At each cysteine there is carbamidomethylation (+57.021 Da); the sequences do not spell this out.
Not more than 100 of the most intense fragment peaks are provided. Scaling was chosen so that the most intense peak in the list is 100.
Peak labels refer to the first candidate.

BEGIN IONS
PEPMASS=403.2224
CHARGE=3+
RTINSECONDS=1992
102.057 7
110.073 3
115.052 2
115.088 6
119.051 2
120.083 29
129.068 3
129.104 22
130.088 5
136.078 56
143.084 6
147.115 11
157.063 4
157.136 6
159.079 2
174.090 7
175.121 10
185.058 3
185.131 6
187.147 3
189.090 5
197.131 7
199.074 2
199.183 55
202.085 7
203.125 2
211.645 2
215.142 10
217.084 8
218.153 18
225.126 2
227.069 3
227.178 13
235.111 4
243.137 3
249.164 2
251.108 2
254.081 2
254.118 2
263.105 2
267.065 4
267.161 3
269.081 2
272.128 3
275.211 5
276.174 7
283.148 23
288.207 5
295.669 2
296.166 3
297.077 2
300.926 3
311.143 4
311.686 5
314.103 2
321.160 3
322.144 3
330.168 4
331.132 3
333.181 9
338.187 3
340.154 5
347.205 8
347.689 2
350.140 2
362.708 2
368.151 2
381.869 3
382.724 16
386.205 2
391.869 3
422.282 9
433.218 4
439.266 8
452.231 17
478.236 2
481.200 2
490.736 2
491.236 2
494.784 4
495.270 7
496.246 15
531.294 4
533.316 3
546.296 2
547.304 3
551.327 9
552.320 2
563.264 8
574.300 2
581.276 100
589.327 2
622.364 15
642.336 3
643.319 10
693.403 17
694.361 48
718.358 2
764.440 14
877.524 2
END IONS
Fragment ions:
- 147.115: y1 +K
- 275.211: y2 +K
- 422.282: y3 +F
- 211.645: y3²⁺
- 551.327: y4 +E
- 622.364: y5 +A
- 311.686: y5²⁺
- 693.403: y6 +A
- 347.205: y6²⁺
- 764.440: y7 +A
- 382.724: y7²⁺
- 877.524: y8 +L
- 439.266: y8²⁺
- 547.304: y10²⁺ +SE
- 202.085: b2 +NS
- 331.132: b3 +E
- 129.104: y1-H2O
- 130.088: y1-NH3
- 533.316: y4-H2O
- 267.161: y4-H2O²⁺
- 494.784: y9-H2O²⁺
- 185.058: b2-NH3
- 314.103: b3-NH3
- 174.090: a2
- 254.118: int. AAE-H2O
- 272.128: int. AAE
- 330.168: int. SEL
- 102.057: imm. E
- 120.083: imm. F
Peptide call: NSELAAAEFKK, probability 0.99
Modifications: none; Elemental formula: C53H86N14O18; Monoisotopic mass: 1206.6245 Da; Matched intensity: 28%; Protein's organism: Carnobacterium divergens; Stretches of unproven order: none

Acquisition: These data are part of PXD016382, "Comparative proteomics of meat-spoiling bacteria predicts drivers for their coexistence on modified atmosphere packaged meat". The sample: material: bacterial cells; medium: meat simulation medium; time: exponential growth phase. The digesting enzyme was trypsin. Instrument: Q Exactive HF-X, HCD.